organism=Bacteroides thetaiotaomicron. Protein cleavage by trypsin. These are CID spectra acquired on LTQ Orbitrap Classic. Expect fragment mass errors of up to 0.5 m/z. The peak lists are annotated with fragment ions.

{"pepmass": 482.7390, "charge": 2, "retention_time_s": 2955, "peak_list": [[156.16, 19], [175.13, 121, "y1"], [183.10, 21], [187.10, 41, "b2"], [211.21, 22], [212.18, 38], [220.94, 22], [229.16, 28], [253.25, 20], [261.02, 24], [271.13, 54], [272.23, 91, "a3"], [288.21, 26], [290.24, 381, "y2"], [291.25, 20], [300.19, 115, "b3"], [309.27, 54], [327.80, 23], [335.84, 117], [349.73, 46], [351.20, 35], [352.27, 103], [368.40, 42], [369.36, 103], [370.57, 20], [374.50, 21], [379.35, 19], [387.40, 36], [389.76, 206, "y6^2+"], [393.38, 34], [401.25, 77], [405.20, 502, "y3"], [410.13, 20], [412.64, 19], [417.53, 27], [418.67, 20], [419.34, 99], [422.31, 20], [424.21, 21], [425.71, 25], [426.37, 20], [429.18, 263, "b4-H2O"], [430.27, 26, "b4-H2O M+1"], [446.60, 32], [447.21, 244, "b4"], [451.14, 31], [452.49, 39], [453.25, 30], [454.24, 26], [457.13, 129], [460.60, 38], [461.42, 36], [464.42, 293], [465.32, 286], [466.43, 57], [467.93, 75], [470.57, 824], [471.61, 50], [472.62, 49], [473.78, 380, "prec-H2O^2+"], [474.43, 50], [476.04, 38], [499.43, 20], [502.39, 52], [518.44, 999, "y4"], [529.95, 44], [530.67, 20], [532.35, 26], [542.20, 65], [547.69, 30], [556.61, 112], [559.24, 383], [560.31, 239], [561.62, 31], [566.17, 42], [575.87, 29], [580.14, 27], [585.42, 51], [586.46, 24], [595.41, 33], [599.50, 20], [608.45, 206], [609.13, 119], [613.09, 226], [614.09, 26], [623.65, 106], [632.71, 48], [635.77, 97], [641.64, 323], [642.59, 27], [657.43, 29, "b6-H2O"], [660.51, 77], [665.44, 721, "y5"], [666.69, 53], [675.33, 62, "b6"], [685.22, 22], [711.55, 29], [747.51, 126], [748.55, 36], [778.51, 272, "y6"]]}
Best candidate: ADLFIDDR (prob. 0.98)
Modified residues: none | Calculated monoisotopic mass: 963.4662 Da | Precursor mass error: -2.8 ppm | Intensity explained: 42% | Cleavages seen: 6 of 7